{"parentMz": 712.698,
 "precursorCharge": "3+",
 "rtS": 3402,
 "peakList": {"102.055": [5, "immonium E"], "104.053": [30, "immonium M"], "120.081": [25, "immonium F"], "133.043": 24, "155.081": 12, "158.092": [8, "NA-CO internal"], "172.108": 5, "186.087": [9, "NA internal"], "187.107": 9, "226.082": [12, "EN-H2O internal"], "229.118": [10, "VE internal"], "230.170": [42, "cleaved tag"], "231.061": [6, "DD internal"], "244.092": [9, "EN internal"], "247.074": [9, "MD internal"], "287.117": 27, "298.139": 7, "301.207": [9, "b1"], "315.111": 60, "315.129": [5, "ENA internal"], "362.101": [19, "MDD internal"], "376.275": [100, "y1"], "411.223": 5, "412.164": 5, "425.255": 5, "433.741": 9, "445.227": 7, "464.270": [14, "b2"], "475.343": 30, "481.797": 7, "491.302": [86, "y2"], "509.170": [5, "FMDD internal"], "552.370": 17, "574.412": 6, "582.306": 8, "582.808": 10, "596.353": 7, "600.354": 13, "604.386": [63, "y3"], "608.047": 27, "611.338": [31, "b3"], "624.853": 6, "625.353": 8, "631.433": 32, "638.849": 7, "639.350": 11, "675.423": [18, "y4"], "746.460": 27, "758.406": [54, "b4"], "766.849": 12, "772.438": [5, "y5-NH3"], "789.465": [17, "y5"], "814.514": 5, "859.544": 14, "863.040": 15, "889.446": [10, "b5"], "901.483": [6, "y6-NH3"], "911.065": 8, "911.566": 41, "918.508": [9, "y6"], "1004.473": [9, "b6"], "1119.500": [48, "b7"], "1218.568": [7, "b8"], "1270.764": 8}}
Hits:
* (+229.16)-AYFFMDDVENALDK(+229.16) | 0.99
Modified residues: a TMT 6/10/11-plex tag on the N-terminus and a TMT 6/10/11-plex tag on K14; Calculated mass: 2135.0651 Da; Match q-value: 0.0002; Protein: Response regulator (DQK91_04695, A0A6P1ZK40); Residues: 309-322; Species: Oceanidesulfovibrio marinus; Precursor neutral mass: 2135.072 Da

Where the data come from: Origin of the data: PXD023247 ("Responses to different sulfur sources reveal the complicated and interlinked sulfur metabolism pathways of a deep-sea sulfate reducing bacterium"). The biological source of the sample is Oceanidesulfovibrio marinus. Cells lysed by sonication in 8 M urea; reduced, alkylated, trypsin digested; TMT labelled, pooled; high-pH reverse-phase fractionation; nanoLC-MS/MS on Q Exactive Plus, NSI positive mode, data-dependent acquisition. Cleavage enzyme: trypsin. The fragmentation method was HCD, and the measurements were made on Q Exactive Plus.